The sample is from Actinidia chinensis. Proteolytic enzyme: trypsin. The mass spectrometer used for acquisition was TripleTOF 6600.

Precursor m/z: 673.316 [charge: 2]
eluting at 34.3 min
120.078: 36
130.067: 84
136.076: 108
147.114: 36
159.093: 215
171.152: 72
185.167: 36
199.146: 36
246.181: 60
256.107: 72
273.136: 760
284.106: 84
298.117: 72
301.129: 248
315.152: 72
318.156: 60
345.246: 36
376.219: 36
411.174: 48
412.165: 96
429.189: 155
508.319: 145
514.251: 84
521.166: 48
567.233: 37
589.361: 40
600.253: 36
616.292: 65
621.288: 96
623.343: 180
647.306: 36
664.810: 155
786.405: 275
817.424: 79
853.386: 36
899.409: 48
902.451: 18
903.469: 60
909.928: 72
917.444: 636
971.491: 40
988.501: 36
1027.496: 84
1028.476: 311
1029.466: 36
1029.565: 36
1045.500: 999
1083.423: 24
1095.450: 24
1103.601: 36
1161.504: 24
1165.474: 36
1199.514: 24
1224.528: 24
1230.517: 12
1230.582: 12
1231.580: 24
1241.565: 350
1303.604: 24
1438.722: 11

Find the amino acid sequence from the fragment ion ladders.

A precursor at m/z 673.316 with charge 2+ means a neutral mass of 1344.617 Da.

From a start of water plus a proton (19.018), the y ions read from the C-terminal end:
y1 147.114: +128.096 = K
y2 246.181: +99.067 = V
y3 345.246: +99.065 = V
y4 508.319: +163.073 = Y
y5 623.343: +115.024 = D
y6 786.405: +163.062 = Y
y7 917.444: +131.039 = M
y8 1045.500: +128.056 = Q
y9 1231.580: +186.080 = W
Delta mass, final y ion to intact peptide (MH+): 114.04 = N

The b-ion series, read from the N-terminus, with a start of 1.007 (one proton):
b2 301.129: +300.122 = a mass that would fit H + Y, or N + W
b3 429.189: +128.060 = Q
b? 1199.514: +770.325 = a gap, left open
Remaining mass between the last b ion and MH+ - H2O: 128.10 = K

Matched to NWQMYDYVVK, 1344.617 Da calc.

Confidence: near certain
Marked peaks:
136.076  immonium Y
147.114  y1
159.093  immonium W
199.146  int. VV
246.181  y2
273.136  a2
284.106  b2-NH3
301.129  b2
345.246  y3
411.174  b3-H2O
412.165  b3-NH3
429.189  b3
508.319  y4
514.251  y8-H2O++
616.292  y9++
623.343  y5
664.810  parent-NH3++
786.405  y6
917.444  y7
1027.496  y8-H2O
1028.476  y8-NH3
1045.500  y8
1083.423  b8-NH3
1199.514  b9
1231.580  y9